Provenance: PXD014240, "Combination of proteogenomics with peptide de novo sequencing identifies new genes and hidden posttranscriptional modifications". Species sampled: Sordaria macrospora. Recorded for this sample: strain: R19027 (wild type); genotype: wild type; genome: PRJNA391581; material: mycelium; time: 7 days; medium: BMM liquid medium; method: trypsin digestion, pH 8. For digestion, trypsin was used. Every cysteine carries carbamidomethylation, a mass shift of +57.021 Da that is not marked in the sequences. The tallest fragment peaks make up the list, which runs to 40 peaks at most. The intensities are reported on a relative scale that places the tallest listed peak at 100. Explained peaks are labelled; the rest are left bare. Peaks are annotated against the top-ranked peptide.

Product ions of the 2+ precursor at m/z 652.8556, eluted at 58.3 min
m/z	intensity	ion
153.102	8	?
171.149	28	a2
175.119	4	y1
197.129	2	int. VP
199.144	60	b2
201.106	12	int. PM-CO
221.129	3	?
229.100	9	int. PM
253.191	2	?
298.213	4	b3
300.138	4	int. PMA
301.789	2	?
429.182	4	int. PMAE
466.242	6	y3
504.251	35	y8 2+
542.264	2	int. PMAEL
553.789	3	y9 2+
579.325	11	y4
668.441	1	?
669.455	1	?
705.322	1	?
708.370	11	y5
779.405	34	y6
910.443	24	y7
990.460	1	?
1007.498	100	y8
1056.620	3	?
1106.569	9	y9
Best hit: VVVPMAELYQR (prob. 99%)
Molecular formula: C59H97N15O16S; Monoisotopic mass: 1303.6958 Da; Intensity explained: 94%; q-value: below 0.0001; Source protein: Nudix hydrolase domain-containing protein (SMACR_08825, A0A8S8ZEF6); Protein positions: 238-248; Observed mass: 1303.697 Da